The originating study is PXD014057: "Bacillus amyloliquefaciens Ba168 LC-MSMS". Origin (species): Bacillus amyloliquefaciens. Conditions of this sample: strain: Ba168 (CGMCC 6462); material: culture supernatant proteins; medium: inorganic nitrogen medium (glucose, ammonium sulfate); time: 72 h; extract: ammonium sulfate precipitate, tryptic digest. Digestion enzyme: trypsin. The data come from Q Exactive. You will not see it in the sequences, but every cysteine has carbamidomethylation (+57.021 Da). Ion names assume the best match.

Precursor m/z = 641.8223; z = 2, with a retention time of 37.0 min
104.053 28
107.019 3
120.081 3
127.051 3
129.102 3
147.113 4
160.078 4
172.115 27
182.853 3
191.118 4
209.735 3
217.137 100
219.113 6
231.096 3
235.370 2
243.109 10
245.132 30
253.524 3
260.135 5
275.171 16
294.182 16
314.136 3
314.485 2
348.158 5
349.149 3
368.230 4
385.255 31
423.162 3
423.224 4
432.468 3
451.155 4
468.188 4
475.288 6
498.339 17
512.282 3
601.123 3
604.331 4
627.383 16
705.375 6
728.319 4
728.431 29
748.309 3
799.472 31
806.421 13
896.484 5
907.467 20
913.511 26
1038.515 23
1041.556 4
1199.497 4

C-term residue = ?
K, that is, lysine.

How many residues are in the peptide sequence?
12 amino acid residues.

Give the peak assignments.
104.053 -> immonium M | 129.102 -> y1-H2O | 147.113 -> y1 | 217.137 -> a2 | 231.096 -> internal TE | 245.132 -> b2 | 275.171 -> y3 | 475.288 -> y5 | 604.331 -> y6 | 705.375 -> y7 | 806.421 -> y8 | 907.467 -> y9 | 1038.515 -> y10

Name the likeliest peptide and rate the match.
- MIMTTTETVAGK (firm)